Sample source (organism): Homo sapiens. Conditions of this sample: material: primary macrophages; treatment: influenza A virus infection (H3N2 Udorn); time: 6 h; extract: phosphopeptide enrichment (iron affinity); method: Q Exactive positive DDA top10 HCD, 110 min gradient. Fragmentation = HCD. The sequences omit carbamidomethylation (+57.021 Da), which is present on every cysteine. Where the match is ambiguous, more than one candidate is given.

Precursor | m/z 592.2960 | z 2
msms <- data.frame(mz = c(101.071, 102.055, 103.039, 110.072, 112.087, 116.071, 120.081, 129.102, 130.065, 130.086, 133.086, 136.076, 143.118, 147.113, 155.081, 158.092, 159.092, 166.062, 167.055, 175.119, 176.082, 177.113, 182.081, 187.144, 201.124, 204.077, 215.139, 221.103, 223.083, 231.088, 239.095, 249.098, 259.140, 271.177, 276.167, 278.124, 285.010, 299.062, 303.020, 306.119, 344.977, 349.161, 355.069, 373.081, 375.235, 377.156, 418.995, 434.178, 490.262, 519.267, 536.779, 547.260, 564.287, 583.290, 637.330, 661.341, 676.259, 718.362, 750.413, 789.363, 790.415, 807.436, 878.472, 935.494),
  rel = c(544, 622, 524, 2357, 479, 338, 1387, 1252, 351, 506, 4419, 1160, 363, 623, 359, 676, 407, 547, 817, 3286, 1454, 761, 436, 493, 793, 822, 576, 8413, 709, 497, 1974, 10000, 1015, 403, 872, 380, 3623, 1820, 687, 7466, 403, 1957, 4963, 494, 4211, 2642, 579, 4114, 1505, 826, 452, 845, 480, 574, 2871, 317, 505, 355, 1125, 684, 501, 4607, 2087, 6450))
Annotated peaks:
m/z 175.119: y1
m/z 276.167: y2
m/z 375.235: y3
m/z 490.262: y4
m/z 637.330: y5
m/z 750.413: y6
m/z 807.436: y7
m/z 878.472: y8
m/z 935.494: y9
m/z 536.779: y10 2+
m/z 249.098: b2
m/z 306.119: b3
m/z 377.156: b4
m/z 434.178: b5
m/z 547.260: b6
m/z 158.092: y1-NH3
m/z 259.140: y2-NH3
m/z 790.415: y7-NH3
m/z 231.088: b2-H2O
m/z 221.103: a2
m/z 278.124: a3
m/z 349.161: a4
m/z 519.267: a6
m/z 583.290: precursor-H2O 2+
m/z 201.124: int VT
m/z 101.071: imm. Q
m/z 110.072: imm. H
m/z 112.087: imm. R-NH3
m/z 120.081: imm. F
ID: [Gln->pyro-Glu]-QHGAGLFDVTR (confidence 0.99)
Modifications: cyclisation to pyroglutamate on the N-terminus
Chemical formula: C52H78N16O16
Calculated mass: 1182.5782 Da
Cleavages seen: 10 of 10
Source protein: Tripeptidyl-peptidase 1 (TPP1, O14773)
Position in protein: 510-520
Observed mass: 1182.577 Da
Residues the ladder does not order: none